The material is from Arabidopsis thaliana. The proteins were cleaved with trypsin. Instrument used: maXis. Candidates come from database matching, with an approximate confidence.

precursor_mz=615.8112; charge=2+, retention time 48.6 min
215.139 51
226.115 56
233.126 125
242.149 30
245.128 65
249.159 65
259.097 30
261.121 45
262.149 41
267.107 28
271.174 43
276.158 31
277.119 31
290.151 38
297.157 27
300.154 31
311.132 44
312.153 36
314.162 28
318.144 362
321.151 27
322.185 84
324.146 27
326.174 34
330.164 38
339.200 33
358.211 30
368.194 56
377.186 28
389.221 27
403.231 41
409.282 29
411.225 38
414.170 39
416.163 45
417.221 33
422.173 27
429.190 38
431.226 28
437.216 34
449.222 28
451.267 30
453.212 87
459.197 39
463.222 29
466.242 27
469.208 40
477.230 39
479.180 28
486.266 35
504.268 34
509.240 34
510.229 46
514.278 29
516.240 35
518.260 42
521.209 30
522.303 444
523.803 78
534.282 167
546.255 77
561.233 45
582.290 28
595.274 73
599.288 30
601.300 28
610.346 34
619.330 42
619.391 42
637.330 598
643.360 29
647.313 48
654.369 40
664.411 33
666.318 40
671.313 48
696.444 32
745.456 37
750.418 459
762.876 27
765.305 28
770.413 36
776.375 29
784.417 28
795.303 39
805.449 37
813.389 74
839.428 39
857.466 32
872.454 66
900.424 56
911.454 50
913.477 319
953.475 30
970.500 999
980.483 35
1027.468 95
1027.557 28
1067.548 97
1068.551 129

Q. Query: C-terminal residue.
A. Arginine [R].

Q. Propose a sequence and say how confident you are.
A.
* YPGYIDAYLR (secure)

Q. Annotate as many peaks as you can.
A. 451.267 -> y3 +YLR, 522.303 -> y4 +A, 637.330 -> y5 +D, 750.418 -> y6 +I, 913.477 -> y7 +Y, 970.500 -> y8 +G, 1067.548 -> y9 +P, 534.282 -> y9(2+), 261.121 -> b2 +YP, 318.144 -> b3 +G, 271.174 -> y2-NH3, 953.475 -> y8-NH3, 233.126 -> a2, 290.151 -> a3, 300.154 -> internal IDA, 431.226 -> internal PGYI, 546.255 -> internal PGYID, 1068.551 -> y9 13C